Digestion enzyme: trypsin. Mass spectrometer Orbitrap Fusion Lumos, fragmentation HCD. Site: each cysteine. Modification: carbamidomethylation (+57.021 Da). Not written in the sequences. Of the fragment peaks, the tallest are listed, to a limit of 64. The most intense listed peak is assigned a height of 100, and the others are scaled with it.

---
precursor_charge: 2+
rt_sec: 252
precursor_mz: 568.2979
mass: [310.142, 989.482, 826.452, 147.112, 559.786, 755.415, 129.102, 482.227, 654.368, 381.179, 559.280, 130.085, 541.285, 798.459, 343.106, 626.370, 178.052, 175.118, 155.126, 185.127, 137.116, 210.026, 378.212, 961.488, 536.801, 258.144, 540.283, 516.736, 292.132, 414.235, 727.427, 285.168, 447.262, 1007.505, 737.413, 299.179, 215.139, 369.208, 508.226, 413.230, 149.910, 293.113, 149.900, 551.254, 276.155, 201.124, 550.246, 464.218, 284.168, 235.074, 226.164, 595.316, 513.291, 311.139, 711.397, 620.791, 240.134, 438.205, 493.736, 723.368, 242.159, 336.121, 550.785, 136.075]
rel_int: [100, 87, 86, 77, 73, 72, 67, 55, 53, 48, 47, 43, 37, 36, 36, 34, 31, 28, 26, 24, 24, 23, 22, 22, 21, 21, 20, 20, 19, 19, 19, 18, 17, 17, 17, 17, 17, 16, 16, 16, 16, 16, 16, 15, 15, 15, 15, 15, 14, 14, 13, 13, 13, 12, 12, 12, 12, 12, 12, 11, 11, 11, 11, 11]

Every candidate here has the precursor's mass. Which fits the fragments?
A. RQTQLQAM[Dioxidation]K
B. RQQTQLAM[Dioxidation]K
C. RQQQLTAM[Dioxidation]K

RQQQLTAM[Dioxidation]K, labeled C.

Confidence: 0.90
Peak identities: 147.112 (y1), 310.142 (y2), 381.179 (y3), 482.227 (y4), 595.316 (y5), 723.368 (y6), 285.168 (b2), 413.230 (b3), 541.285 (b4), 654.368 (b5), 755.415 (b6), 378.212 (b6²⁺), 826.452 (b7), 989.482 (b8), 129.102 (y1-H2O), 130.085 (y1-NH3), 292.132 (y2-H2O), 293.113 (y2-NH3), 464.218 (y4-H2O), 961.488 (y8-H2O), 737.413 (b6-H2O), 369.208 (b6-H2O²⁺), 513.291 (a4), 626.370 (a5), 798.459 (a7), 559.786 (parent-NH3²⁺), 215.139 (int LT), 235.074 (int AM[Dioxidation]), 336.121 (int TAM[Dioxidation]), 414.235 (int QLTA)